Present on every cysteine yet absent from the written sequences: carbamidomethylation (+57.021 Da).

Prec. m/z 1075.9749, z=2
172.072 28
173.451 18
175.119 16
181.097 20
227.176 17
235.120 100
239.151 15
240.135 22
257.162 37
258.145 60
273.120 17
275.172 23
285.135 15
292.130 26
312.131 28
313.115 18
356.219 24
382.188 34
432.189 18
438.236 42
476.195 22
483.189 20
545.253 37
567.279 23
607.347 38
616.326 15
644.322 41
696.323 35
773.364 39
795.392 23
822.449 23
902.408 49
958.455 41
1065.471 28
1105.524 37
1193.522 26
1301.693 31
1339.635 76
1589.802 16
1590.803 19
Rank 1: GNTGFGYDPHFYVEEYQK (0.99)
Modifications: none
Formula: C100H131N23O31
Mass error: -1.3 ppm
Bonds covered: 10 of 17
Source protein: Multifunctional fusion protein (rph, D5RCS6)
Residues: 387-404
Species: Fusobacterium nucleatum
Measured neutral mass: 2149.935 Da
Residues the ladder does not order: G1-N2, G4-D8, P9-H10, Q17-K18
Peaks accounted for:
int PH	235.120
y_10	1339.635
y_2-NH3	258.145
y_14-H2O^2	902.408
y_3	438.236
y_7	958.455
int PHFYV	644.322
int PHFYVE	773.364
y_8	1105.524
y_2-H2O	257.162
int PHFY	545.253
y_5	696.323
int PHF	382.188
b_2	172.072
b_4-H2O	312.131
int YQ	292.130
y_2	275.172
y_4	567.279
y_6	795.392
int FGYD	483.189
b_4-NH3	313.115
b_3	273.120
int HF	285.135

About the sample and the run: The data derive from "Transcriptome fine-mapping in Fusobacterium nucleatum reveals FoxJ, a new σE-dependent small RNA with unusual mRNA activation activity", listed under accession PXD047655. The sample is from Fusobacterium nucleatum subsp. nucleatum ATCC 23726. Experimental condition: strain: ATCC 23726; material: cells; genome: NZ_CP028109.1. Digestion was done with trypsin. The instrument in this experiment was Orbitrap Fusion; ions were fragmented by HCD.